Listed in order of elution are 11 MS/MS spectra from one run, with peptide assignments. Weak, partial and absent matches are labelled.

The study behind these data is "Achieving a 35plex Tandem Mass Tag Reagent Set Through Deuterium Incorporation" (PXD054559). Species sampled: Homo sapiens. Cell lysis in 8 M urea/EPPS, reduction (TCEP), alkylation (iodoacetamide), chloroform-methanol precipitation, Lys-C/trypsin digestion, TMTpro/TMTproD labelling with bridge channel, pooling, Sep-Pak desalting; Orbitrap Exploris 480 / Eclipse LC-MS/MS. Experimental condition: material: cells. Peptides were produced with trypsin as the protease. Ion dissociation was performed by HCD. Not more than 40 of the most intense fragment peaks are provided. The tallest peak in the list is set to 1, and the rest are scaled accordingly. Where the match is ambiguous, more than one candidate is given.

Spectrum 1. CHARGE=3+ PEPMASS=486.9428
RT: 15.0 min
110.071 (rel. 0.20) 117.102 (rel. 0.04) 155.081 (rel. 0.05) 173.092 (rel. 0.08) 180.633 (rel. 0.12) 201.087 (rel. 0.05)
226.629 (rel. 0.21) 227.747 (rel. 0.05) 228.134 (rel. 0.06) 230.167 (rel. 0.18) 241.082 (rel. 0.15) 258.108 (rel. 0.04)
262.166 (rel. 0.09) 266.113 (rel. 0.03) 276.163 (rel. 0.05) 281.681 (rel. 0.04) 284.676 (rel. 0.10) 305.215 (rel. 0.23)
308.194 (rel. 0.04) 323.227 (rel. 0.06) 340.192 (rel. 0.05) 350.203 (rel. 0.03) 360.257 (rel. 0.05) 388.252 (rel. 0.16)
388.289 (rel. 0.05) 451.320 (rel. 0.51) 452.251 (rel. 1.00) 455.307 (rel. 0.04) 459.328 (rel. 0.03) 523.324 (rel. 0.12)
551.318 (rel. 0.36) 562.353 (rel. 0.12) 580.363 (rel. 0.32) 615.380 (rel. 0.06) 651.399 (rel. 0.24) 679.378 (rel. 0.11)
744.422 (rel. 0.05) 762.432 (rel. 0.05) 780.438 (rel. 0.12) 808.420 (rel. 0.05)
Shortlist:
1. [+304.2071]-M[+15.9949]VQEAEK[+304.2071], 99%
Formula: C50[13C]14H109N11[15N]4O20S | Matched intensity: 67% | Cleavages seen: 6 of 6 | Measured neutral mass: 1457.807 Da
Fragment ions:
173.092  internal EA-CO
201.087  internal EA
228.134  internal VQ
258.108  internal QE
281.681  y2-H2O++
305.215  whole tag
451.320  y1
452.251  b1
523.324  a2
551.318  b2
562.353  y2-H2O
580.363  y2
615.380  b3-CH4SO
651.399  y3
679.378  b3
744.422  b4-CH4SO
762.432  y4-H2O
780.438  y4
808.420  b4

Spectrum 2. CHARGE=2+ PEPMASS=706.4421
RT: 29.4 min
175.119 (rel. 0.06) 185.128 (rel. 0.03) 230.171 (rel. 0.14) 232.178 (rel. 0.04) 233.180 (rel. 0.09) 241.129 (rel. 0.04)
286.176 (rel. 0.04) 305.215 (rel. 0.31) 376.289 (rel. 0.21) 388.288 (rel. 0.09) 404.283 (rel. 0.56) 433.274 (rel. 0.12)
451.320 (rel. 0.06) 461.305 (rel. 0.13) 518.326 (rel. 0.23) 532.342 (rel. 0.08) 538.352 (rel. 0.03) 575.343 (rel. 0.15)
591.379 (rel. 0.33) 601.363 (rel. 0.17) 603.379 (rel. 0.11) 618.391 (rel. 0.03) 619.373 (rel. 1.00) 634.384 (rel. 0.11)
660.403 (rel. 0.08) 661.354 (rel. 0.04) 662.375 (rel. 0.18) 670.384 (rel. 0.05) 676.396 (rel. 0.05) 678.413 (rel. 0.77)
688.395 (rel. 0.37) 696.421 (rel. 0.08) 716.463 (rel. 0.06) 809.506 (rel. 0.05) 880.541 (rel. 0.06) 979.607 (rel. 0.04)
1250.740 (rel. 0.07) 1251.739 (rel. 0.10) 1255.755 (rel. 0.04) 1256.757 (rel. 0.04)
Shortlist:
1. [+304.2071]-QVALGTSK[+304.2071], 99%
Formula: C50[13C]14H112N12[15N]4O18 | Matched intensity: 28% | Cleavages seen: 6 of 7 | Protein match: DNA topoisomerase I, mitochondrial (TOP1MT, Q969P6) | Measured neutral mass: 1410.870 Da
Fragment ions:
305.215  whole tag
433.274  b1
451.320  y1
532.342  b2
538.352  y2
603.379  b3
678.413  y4-H2O
696.421  y4
716.463  b4
809.506  y5
880.541  y6
979.607  y7

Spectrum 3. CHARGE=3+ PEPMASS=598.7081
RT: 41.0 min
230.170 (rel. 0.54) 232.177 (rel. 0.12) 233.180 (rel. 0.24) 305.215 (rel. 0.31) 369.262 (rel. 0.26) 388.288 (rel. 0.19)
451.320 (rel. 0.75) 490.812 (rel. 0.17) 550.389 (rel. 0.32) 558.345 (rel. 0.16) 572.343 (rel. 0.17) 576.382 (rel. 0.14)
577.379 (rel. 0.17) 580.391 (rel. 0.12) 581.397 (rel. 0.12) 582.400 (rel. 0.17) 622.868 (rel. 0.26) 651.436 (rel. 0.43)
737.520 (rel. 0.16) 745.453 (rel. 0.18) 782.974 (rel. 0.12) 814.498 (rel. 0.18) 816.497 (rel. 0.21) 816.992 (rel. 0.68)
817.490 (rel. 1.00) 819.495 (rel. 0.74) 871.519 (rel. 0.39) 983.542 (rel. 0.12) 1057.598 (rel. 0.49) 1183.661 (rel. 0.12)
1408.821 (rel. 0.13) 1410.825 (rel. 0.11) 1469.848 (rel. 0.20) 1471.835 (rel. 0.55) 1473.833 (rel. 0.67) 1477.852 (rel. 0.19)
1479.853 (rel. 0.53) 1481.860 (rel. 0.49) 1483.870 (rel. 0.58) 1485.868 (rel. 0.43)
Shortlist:
1. [+304.2071]-K[+304.2071]WGYTVK[+304.2071], 99%
Formula: C67[13C]21H139N13[15N]6O19 | Matched intensity: 30% | Cleavages seen: 6 of 6 | Protein match: Ornithine aminotransferase, mitochondrial (OAT, P04181) | Measured neutral mass: 1793.102 Da
Fragment ions:
305.215  whole tag
369.262  b1++
451.320  y1
490.812  b3++
550.389  y2
572.343  b4++
622.868  b5++
651.436  y3
737.520  b1
814.498  y4
871.519  y5
1057.598  y6

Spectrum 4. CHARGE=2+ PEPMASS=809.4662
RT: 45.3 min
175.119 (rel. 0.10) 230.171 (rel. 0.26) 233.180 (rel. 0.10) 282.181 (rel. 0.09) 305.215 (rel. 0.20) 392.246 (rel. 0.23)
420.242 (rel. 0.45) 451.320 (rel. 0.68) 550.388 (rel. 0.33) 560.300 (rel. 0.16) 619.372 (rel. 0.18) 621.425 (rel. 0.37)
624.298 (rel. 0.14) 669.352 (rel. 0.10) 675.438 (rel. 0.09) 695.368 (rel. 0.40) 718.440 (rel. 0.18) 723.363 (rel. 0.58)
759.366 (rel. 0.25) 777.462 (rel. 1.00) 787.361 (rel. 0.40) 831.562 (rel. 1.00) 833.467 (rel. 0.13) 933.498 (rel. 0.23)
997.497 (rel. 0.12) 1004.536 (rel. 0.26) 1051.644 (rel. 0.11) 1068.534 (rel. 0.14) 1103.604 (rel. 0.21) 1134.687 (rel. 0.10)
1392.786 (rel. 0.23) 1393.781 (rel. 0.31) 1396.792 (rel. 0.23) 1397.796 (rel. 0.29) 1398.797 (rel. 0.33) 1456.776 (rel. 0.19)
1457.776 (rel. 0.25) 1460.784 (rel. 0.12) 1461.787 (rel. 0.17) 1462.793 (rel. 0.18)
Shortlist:
1. [+304.2071]-DM[+15.9949]GYPLAVK[+304.2071], 99%
Formula: C61[13C]14H122N12[15N]4O20S | Matched intensity: 65% | Cleavages seen: 7 of 8 | Protein match: Ubiquitin carboxyl-terminal hydrolase 13 (USP13, Q92995) | Measured neutral mass: 1616.918 Da
Fragment ions:
282.181  internal PLA
305.215  whole tag
392.246  a1
420.242  b1
451.320  y1
550.388  y2
560.300  b3-CH4SO
621.425  y3
624.298  b3
723.363  b4-CH4SO
759.366  a4
777.462  prec-CH4SO++
787.361  b4
831.562  y5
933.498  b6-CH4SO
997.497  b6
1004.536  b7-CH4SO
1051.644  y7
1068.534  b7
1103.604  b8-CH4SO
1134.687  y8-CH4SO

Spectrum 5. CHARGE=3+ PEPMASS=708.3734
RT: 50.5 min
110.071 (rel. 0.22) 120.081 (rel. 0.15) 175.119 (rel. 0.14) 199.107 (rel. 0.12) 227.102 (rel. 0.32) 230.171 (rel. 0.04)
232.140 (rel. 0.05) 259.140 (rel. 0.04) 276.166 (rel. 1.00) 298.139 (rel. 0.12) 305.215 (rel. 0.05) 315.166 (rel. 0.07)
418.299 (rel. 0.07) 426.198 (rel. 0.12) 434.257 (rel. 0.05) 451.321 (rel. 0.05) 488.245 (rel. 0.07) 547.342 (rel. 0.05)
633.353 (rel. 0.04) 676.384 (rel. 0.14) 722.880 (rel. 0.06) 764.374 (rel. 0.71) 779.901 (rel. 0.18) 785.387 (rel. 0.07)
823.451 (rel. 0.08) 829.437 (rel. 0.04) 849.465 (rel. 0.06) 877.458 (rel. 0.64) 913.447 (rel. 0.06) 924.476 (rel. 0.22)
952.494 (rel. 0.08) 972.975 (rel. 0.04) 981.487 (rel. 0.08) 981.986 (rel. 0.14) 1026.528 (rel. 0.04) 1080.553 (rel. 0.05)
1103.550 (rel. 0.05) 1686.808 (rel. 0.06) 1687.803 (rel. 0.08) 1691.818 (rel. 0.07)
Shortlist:
1. [+304.2071]-IEEFEQLQASRPDTR, 99%
Formula: C85[13C]7H148N24[15N]2O31 | Matched intensity: 42% | Cleavages seen: 9 of 14 | Protein match: Chromodomain-helicase-DNA-binding protein 9 (CHD9, Q3L8U1) | Measured neutral mass: 2122.098 Da
Fragment ions:
120.081  immonium F
175.119  y1
259.140  y2-NH3
276.166  y2
305.215  whole tag
418.299  b1
488.245  y4
547.342  b2
676.384  b3
785.387  y7-NH3
823.451  b4
913.447  y8-NH3
924.476  b13++
952.494  b5
1026.528  y9-NH3
1080.553  b6
1687.803  y14-H2O

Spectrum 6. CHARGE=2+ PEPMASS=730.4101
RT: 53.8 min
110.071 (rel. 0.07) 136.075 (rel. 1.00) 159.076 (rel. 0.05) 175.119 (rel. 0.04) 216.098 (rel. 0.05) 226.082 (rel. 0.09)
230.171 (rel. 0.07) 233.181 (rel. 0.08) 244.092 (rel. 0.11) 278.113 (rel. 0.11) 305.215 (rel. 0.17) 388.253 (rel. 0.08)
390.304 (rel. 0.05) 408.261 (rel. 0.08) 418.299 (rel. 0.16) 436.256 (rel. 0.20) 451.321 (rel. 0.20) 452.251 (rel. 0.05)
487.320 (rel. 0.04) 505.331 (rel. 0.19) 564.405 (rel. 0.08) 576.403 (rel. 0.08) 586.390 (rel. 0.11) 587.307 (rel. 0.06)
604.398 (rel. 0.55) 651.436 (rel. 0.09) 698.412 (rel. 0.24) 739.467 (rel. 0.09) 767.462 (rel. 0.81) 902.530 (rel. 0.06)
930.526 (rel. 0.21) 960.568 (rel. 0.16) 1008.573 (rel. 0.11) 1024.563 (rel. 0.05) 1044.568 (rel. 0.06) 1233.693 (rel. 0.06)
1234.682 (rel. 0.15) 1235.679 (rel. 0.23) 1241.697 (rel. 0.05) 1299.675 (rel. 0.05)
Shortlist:
1. [+304.2071]-MPEM[+15.9949]SIK[+304.2071], 45%
2. [+304.2071]-M[+15.9949]PEMSIK[+304.2071], 45%
Same sequence; the site is what is uncertain.
Protein match: Neuroblast differentiation-associated protein AHNAK (AHNAK, Q09666) | Measured neutral mass: 1458.806 Da
Fragment ions (best match):
305.215  whole tag
408.261  a1
436.256  b1
451.321  y1
564.405  y2
651.436  y3
698.412  prec-CH4SO++
960.568  y6-CH4SO
1024.563  y6

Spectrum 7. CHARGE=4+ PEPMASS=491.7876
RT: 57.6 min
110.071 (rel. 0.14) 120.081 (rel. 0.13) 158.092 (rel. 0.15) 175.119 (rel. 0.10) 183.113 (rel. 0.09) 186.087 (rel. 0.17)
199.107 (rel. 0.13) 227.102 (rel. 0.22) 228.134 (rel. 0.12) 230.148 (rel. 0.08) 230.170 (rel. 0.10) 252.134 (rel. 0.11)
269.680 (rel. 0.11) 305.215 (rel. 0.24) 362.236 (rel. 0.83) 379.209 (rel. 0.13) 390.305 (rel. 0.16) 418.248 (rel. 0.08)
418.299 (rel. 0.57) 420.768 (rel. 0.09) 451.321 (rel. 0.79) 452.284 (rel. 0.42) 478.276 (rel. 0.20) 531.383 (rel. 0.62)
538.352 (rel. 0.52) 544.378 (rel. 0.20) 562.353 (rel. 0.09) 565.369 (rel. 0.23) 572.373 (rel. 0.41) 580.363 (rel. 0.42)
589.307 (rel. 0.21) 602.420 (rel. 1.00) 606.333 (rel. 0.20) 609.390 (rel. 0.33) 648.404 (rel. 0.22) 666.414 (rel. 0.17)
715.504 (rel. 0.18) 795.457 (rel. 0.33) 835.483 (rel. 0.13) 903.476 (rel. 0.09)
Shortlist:
1. [+304.2071]-LIAINANDPEASK[+304.2071], 99%
Formula: C74[13C]14H148N18[15N]4O27 | Matched intensity: 53% | Cleavages seen: 8 of 12 | Protein match: Inorganic pyrophosphatase 2, mitochondrial (PPA2, Q9H2U2) | Measured neutral mass: 1963.121 Da
Fragment ions:
158.092  internal NA-CO
186.087  internal NA
199.107  internal PE-CO
227.102  internal PE
228.134  internal IN
269.680  y2++
305.215  whole tag
390.305  a1
418.248  y5++
418.299  b1
451.321  y1
531.383  b2
538.352  y2
602.420  b3
609.390  y3
715.504  b4
835.483  y5

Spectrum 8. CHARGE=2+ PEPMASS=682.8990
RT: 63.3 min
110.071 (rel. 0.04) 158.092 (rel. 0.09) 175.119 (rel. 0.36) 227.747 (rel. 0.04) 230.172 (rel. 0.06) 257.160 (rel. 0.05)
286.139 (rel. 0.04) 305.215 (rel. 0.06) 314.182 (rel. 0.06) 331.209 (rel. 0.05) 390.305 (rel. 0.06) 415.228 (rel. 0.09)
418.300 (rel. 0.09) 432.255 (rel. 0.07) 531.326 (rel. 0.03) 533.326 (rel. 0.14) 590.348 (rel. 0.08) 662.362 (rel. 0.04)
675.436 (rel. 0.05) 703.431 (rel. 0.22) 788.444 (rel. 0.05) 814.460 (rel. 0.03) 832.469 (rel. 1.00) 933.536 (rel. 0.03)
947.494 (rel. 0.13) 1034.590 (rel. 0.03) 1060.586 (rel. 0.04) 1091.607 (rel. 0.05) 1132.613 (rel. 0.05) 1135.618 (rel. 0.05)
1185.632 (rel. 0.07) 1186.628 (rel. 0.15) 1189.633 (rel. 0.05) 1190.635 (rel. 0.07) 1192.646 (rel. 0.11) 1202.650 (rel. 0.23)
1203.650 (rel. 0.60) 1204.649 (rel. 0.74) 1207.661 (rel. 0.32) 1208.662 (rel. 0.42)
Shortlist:
1. [+304.2071]-LDGLMVTGVR, 99%
Formula: C53[13C]7H106N14[15N]2O17S | Matched intensity: 48% | Cleavages seen: 9 of 9 | Protein match: Disco-interacting protein 2 homolog A (DIP2A, Q14689) | Measured neutral mass: 1363.783 Da
Fragment ions:
158.092  y1-NH3
175.119  y1
257.160  y2-NH3
286.139  internal DGL
305.215  whole tag
314.182  y3-NH3
331.209  y3
390.305  a1
415.228  y4-NH3
418.300  b1
432.255  y4
531.326  y5
533.326  b2
590.348  b3
662.362  y6
675.436  a4
703.431  b4
814.460  y8-H2O
832.469  y8
933.536  b6
947.494  y9
1034.590  b7
1091.607  b8

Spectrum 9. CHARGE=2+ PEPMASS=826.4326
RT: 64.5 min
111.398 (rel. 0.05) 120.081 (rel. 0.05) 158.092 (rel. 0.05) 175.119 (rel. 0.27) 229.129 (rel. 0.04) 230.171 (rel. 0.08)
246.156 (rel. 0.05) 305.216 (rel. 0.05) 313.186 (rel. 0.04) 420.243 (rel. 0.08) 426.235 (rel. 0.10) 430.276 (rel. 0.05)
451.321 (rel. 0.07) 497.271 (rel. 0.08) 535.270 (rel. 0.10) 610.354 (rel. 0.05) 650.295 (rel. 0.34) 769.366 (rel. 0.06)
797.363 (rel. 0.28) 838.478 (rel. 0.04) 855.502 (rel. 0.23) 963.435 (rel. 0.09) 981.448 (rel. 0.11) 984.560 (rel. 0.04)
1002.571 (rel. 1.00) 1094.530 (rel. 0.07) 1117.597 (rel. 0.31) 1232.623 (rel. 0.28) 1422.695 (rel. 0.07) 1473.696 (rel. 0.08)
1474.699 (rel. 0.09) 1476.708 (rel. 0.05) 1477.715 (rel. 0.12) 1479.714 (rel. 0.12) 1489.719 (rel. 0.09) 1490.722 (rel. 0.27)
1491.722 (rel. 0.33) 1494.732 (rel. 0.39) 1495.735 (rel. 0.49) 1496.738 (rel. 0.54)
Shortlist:
1. [+304.2071]-DDDFPSLQAIAR, 99%
Formula: C66[13C]7H115N17[15N]2O24 | Matched intensity: 58% | Cleavages seen: 9 of 11 | Protein match: E3 ubiquitin-protein ligase ZNF598 (ZNF598, Q86UK7) | Measured neutral mass: 1650.851 Da
Fragment ions:
120.081  immonium F
158.092  y1-NH3
175.119  y1
229.129  y2-NH3
246.156  y2
305.216  whole tag
313.186  internal LQA
420.243  b1
426.235  internal PSLQ
430.276  y4
497.271  internal PSLQA
535.270  b2
610.354  internal PSLQAI
650.295  b3
769.366  a4
797.363  b4
838.478  y8-NH3
855.502  y8
963.435  b6-H2O
981.448  b6
984.560  y9-H2O
1002.571  y9
1094.530  b7
1117.597  y10
1232.623  y11

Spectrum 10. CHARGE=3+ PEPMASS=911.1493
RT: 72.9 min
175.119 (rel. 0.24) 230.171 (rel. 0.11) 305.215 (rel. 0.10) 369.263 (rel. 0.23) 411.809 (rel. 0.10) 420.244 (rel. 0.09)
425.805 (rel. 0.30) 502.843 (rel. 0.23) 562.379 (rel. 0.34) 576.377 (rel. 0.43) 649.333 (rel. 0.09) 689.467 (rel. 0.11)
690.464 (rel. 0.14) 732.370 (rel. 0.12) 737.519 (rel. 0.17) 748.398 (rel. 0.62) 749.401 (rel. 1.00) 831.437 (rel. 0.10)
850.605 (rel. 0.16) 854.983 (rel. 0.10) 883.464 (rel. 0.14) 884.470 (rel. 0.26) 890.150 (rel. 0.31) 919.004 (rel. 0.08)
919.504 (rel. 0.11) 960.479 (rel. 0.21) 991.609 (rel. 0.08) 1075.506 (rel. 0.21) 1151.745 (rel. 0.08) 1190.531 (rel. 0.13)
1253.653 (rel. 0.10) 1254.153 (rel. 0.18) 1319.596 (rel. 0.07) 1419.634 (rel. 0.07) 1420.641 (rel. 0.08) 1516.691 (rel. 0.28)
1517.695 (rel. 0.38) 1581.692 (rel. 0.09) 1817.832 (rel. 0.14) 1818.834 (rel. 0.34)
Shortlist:
1. [+304.2071]-K[+304.2071]LPGFPTQDDEVM[+15.9949]MLTER, 85%
2. [+304.2071]-K[+304.2071]LPGFPTQDDEVMM[+15.9949]LTER, 5%
Same sequence; the site is what is uncertain.
Formula: C107[13C]14H197N25[15N]4O37S2 | Matched intensity: 45% | Cleavages seen: 7 of 17 | Protein match: Probable ATP-dependent RNA helicase DDX47 (DDX47, Q9H0S4) | Measured neutral mass: 2730.426 Da
Fragment ions (best match):
175.119  y1
305.215  whole tag
369.263  b1++
425.805  b2++
502.843  b4++
576.377  b5++
649.333  y5
732.370  y6-CH4SO
737.519  b1
831.437  y7-CH4SO
850.605  b2
919.004  b11++
919.504  b11++ M+1
960.479  y8-CH4SO
1075.506  y9-CH4SO
1151.745  b5
1516.691  y13-CH4SO
1517.695  y13-CH4SO M+1
1817.832  y16-CH4SO

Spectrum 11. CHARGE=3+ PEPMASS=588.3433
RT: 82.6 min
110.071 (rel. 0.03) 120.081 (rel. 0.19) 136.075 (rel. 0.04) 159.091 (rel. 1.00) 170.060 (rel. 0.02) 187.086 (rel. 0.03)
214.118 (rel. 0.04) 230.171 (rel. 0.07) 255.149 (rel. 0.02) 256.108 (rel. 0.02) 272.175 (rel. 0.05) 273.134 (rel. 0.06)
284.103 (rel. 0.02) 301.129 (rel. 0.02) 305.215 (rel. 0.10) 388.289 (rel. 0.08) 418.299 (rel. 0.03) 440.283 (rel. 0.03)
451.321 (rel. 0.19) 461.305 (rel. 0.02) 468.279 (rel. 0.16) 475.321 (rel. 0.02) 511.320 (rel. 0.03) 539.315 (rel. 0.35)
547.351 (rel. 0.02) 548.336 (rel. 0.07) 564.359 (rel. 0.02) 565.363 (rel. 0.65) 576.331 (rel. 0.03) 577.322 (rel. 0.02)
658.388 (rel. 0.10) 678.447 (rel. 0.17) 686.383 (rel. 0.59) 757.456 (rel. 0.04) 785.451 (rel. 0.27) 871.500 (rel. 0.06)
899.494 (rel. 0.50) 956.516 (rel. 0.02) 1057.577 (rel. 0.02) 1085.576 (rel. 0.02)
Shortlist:
1. [+304.2071]-YAFVNWINK[+304.2071], 99%
Formula: C73[13C]14H129N15[15N]4O19 | Matched intensity: 90% | Cleavages seen: 8 of 8 | Measured neutral mass: 1762.008 Da
Fragment ions:
120.081  immonium F
136.075  immonium Y
159.091  immonium W
214.118  internal VN
273.134  internal NW-CO
301.129  internal NW
305.215  whole tag
440.283  a1
451.321  y1
468.279  b1
511.320  a2
539.315  b2
547.351  y2-H2O
548.336  y2-NH3
565.363  y2
658.388  a3
678.447  y3
686.383  b3
757.456  a4
785.451  b4
871.500  a5
899.494  b5
1057.577  a6
1085.576  b6